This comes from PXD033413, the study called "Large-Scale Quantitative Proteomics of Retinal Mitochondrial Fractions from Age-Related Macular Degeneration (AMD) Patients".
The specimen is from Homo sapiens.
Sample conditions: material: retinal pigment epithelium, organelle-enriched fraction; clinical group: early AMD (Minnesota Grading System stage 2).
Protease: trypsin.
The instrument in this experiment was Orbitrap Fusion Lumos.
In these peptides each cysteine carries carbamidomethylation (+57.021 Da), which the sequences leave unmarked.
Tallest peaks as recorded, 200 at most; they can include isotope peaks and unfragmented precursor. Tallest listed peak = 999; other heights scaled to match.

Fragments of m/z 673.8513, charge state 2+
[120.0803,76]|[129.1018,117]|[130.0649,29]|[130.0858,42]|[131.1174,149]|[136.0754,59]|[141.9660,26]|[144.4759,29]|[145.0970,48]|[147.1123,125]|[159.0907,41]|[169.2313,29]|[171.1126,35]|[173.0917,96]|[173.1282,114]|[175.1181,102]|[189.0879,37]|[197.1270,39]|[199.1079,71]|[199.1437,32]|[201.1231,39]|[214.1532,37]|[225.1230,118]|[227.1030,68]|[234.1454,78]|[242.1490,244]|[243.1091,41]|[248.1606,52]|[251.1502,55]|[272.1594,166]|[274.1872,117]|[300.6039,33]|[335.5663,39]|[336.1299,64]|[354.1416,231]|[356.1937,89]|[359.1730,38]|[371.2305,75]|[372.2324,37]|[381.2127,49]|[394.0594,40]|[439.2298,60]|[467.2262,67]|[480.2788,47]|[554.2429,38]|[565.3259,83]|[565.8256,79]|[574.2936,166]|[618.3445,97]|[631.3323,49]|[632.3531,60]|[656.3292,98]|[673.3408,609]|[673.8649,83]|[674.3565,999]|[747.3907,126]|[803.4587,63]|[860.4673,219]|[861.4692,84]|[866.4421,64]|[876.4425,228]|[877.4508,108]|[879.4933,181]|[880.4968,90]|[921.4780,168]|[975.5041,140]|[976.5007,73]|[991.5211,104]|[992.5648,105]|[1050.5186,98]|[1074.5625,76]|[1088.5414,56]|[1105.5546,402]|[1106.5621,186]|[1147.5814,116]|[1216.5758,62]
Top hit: LQNMLEEQLTK, 99%
Mass error: -2.3 ppm
Protein's organism: Homo sapiens
Stretches of unproven order: L1-Q2, E7-L9
Peak identities: 1105.55 (y9); 242.15 (b2); 860.47 (y7); 1106.56 (y9 13C); 747.39 (y6); 147.11 (y1); 225.12 (b2-NH3); 129.10 (y1-H2O); 991.52 (y8); 618.34 (y5); 356.19 (b3); 861.47 (y7 13C); 1216.58 (y10-NH3); 1088.54 (y9-NH3); 248.16 (y2); 130.09 (y1-NH3); 359.17 (NML internal); 214.15 (a2)
Further peaks fit a co-eluting peptide: SEHISLAQVFSK [z=2] - 234.15 (y2); 354.14 (b3); 381.21 (y3); 467.23 (b4); 480.28 (y4); 879.49 (y8)